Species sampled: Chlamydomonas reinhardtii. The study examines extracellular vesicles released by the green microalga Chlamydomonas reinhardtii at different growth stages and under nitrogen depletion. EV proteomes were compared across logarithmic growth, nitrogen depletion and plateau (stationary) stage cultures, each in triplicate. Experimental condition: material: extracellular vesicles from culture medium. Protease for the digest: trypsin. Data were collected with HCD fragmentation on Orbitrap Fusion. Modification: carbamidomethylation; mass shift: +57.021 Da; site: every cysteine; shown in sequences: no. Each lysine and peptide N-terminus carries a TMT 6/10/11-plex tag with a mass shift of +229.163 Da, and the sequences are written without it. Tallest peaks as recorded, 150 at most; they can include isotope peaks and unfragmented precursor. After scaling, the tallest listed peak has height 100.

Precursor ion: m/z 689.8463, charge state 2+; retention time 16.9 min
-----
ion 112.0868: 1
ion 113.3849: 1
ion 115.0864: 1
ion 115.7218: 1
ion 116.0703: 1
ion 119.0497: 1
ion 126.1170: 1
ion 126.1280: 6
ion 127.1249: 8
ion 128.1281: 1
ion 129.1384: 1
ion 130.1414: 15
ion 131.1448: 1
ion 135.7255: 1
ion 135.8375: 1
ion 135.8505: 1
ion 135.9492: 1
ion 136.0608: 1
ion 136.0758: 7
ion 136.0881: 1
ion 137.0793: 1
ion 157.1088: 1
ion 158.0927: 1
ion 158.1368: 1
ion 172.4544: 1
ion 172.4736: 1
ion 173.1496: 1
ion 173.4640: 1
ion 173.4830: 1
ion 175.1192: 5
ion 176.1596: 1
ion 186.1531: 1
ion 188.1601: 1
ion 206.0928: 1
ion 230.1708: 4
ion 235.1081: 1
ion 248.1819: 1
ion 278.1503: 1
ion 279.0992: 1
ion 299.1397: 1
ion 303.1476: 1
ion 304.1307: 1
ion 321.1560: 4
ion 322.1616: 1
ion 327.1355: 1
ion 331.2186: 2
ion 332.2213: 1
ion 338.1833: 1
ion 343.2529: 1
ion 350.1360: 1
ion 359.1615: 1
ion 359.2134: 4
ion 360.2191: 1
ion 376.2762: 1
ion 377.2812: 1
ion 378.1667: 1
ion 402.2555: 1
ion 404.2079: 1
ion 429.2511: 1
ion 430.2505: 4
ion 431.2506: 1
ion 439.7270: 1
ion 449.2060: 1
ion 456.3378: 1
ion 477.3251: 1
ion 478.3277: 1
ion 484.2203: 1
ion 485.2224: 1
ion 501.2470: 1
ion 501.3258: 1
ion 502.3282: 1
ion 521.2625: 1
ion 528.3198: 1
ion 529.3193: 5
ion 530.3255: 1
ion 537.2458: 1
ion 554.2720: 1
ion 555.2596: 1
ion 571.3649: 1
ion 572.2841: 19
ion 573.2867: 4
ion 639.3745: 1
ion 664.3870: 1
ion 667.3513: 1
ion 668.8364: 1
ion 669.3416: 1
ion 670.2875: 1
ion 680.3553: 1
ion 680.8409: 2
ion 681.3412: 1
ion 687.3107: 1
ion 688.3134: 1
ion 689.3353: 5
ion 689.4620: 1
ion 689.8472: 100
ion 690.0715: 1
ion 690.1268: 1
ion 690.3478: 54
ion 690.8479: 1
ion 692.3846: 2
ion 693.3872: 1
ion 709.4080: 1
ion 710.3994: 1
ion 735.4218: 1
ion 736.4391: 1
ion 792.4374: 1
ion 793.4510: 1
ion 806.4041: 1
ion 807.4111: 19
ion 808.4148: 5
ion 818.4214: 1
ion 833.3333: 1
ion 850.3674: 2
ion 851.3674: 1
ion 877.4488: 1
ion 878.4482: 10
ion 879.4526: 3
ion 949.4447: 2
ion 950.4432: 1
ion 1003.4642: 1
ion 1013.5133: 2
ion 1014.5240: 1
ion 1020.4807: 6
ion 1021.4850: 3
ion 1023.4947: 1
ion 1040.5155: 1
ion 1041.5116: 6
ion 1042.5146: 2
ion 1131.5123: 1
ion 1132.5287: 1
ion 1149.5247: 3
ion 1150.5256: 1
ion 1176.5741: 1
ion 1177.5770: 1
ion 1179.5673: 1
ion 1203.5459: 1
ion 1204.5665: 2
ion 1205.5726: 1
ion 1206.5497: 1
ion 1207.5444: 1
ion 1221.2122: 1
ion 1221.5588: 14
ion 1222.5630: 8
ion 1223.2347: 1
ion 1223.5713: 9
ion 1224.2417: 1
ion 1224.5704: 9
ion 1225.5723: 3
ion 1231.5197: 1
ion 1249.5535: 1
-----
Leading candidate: EAVYDAYYR
Assignment confidence: secure, 99%
Molecular formula: C61[13C]4H92N13[15N]O19
Matched intensity: 82%
Bonds covered: 8 of 8
From protein: Band 7 domain-containing protein (CHLRE_16g690879v5, A0A2K3CW89)
Species: Chlamydomonas reinhardtii
Neutral mass: 1377.678 Da
Order not shown by the fragments: none
Annotation: 175.1192 -> y(1), 338.1833 -> y(2), 501.2470 -> y(3), 572.2841 -> y(4), 687.3107 -> y(5), 850.3674 -> y(6), 949.4447 -> y(7), 1020.4807 -> y(8), 359.2134 -> b(1), 430.2505 -> b(2), 529.3193 -> b(3), 692.3846 -> b(4), 807.4111 -> b(5), 878.4482 -> b(6), 1041.5116 -> b(7), 1204.5665 -> b(8), 157.1088 -> y(1)-18, 158.0927 -> y(1)-17, 321.1560 -> y(2)-17, 484.2203 -> y(3)-17, 554.2720 -> y(4)-18, 555.2596 -> y(4)-17, 670.2875 -> y(5)-17, 1023.4947 -> b(7)-18, 331.2186 -> a(1), 402.2555 -> a(2), 501.3258 -> a(3), 664.3870 -> a(4), 1013.5133 -> a(7), 1176.5741 -> a(8), 680.8409 -> precursor-18(2+), 689.8472 -> precursor(2+), 235.1081 -> int. AY, 279.0992 -> int. YD, 299.1397 -> int. YY-28, 327.1355 -> int. YY, 350.1360 -> int. YDA, 378.1667 -> int. VYD, 449.2060 -> int. AVYD, 112.0868 -> immonium R-17, 136.0758 -> immonium Y, 230.1708 -> whole tag, 126.1170 -> reporter, 126.1280 -> reporter, 127.1249 -> reporter, 128.1281 -> reporter, 129.1384 -> reporter, 130.1414 -> reporter, 131.1448 -> reporter, 137.0793 -> immonium Y M+1, 322.1616 -> y(2)-17 M+1, 332.2213 -> a(1) M+1, 360.2191 -> b(1) M+1, 431.2506 -> b(2) M+1, 485.2224 -> y(3)-17 M+1, 502.3282 -> a(3) M+1, 530.3255 -> b(3) M+1, 573.2867 -> y(4) M+1, 681.3412 -> precursor-18(2+) M+1, 688.3134 -> y(5) M+1, 690.3478 -> precursor(2+) M+1, 690.8479 -> precursor(2+) M+2, 693.3872 -> b(4) M+1, 808.4148 -> b(5) M+1, 851.3674 -> y(6) M+1, 879.4526 -> b(6) M+1, 950.4432 -> y(7) M+1, 1014.5240 -> a(7) M+1, 1021.4850 -> y(8) M+1, 1042.5146 -> b(7) M+1, 1177.5770 -> a(8) M+1, 1205.5726 -> b(8) M+1